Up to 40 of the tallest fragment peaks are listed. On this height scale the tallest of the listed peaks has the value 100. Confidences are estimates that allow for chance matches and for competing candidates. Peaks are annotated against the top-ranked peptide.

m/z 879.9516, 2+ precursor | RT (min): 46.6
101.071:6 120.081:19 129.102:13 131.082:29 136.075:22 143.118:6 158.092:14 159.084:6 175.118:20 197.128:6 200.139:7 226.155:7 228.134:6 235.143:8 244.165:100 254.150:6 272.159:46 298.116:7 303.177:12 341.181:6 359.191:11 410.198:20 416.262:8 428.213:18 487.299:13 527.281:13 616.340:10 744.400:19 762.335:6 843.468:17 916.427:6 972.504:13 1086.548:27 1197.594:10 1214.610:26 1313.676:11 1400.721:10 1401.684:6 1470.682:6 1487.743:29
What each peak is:
| m/z | ion |
|---|---|
| 101.071 | immonium Q |
| 131.082 | a1 |
| 158.092 | y1-17 |
| 175.118 | y1 |
| 200.139 | int. VQ-28 |
| 228.134 | int. VQ |
| 244.165 | a2 |
| 254.150 | b2-18 |
| 272.159 | b2 |
| 303.177 | y2 |
| 341.181 | b3-18 |
| 359.191 | b3 |
| 416.262 | y3 |
| 428.213 | b4-18 |
| 487.299 | y4 |
| 527.281 | b5-18 |
| 616.340 | y5 |
| 744.400 | y6 |
| 843.468 | y7 |
| 916.427 | b8 |
| 972.504 | y8 |
| 1086.548 | y9 |
| 1197.594 | y10-17 |
| 1214.610 | y10 |
| 1313.676 | y11 |
| 1400.721 | y12 |
| 1487.743 | y13 |
Suggested sequence: [Carbamidomethyl]-TLSSVQNEVQEALQR
Confidence: low, 55%

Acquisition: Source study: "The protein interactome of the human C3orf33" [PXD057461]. Taxonomy: Homo sapiens. The study maps the protein interaction partners of the poorly characterised human protein C3orf33. U2OS cells stably expressing C3orf33 with an N-terminal or C-terminal 3xFlag tag were used for anti-Flag affinity purification followed by mass spectrometry. Sample details: strain: U2OS; material: cells; genotype: stable expression of 3xFlag-tagged C3orf33; treatment: anti-Flag affinity purification; medium: DMEM high glucose with 10% FBS; extract: anti-Flag bead eluate (3xFlag peptide competition). The digesting enzyme was trypsin. Measured on Q Exactive.